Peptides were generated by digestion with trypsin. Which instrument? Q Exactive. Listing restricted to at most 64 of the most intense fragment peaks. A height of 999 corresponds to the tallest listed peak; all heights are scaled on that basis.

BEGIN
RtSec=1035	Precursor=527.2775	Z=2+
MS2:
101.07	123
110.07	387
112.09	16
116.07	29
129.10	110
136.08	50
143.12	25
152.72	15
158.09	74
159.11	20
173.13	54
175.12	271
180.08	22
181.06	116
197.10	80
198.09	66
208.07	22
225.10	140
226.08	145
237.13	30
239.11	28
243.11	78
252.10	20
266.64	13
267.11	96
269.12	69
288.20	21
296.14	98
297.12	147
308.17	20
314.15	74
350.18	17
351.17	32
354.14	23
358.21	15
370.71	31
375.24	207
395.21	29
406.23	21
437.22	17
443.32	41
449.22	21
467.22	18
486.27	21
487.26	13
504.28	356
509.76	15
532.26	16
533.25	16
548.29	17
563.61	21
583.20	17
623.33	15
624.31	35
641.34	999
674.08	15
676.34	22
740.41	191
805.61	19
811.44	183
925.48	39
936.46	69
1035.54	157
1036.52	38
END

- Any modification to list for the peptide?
  The answer is no.

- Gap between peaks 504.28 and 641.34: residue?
  The gap comes to 137.06. The residue that fits is histidine (H), residue mass 137.06.

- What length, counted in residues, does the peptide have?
  Peptide length = 9 residues.

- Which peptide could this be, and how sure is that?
  * QNAVHESIR (99%)

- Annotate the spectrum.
  101.07 (a1+); 110.07 (H immonium); 112.09 (R-NH3 immonium); 158.09 (y1-NH3+); 175.12 (y1+); 225.10 (b2-H2O+); 226.08 (b2-NH3+); 237.13 (int VH); 239.11 (int HE-CO); 243.11 (b2+); 266.64 (b5-H2O++); 267.11 (int HE); 288.20 (y2+); 296.14 (b3-H2O+); 297.12 (b3-NH3+); 308.17 (int AVH); 314.15 (b3+); 354.14 (int HES); 358.21 (y3-NH3+); 370.71 (y6++); 375.24 (y3+); 395.21 (b4-H2O+); 406.23 (y7++); 437.22 (int AVHE); 467.22 (int HESI); 486.27 (y4-H2O+); 487.26 (y4-NH3+); 504.28 (y4+); 532.26 (b5-H2O+); 533.25 (b5-NH3+); 623.33 (y5-H2O+); 624.31 (y5-NH3+); 641.34 (y5+); 740.41 (y6+); 811.44 (y7+); 925.48 (y8+)

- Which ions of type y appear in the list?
  y1, y2, y3, y4, y5, y6, y7 and y8.